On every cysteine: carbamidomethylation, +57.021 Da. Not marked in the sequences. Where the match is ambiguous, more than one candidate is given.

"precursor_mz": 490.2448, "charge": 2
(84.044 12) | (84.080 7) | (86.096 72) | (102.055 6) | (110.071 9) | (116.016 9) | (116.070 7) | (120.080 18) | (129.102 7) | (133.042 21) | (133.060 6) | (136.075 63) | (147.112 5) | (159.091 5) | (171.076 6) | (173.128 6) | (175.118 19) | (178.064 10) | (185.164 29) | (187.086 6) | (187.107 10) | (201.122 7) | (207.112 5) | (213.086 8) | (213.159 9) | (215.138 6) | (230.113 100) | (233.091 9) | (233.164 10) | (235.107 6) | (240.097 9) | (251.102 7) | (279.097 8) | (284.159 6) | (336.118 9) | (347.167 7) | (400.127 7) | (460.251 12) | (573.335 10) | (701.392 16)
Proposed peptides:
* YDGALLGDR (confidence 99%)
Modified residues: none
Elemental formula: C42H66N12O15
Error: -2.1 ppm
Protein: Eukaryotic translation initiation factor 4H (EIF4H, Q15056)
Protein positions: 101-109
Taxon: Homo sapiens
Ions assigned: [(86.096, "Imm-L/I"), (136.075, "Imm-Y"), (175.118, "y1+"), (251.102, "a2+"), (279.097, "b2+"), (336.118, "b3+"), (347.167, "y3+"), (460.251, "y4+"), (573.335, "y5+"), (701.392, "y7+")]

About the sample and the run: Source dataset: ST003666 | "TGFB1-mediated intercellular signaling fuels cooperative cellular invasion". The biological material was derived from Homo sapiens. The study asks how leader and follower cell subpopulations, isolated from a collectively invading cancer cell population by image-guided selection (SaGA), communicate during cooperative invasion. Conditioned media from the two subpopulations were compared by label-free proteomics to define differences in their secreted proteins. Sample details: material: conditioned medium; strain: follower subpopulation. The enzyme used for digestion was trypsin. The spectra come from Thermo Orbitrap Fusion Lumos Tribrid, and fragmentation was by HCD.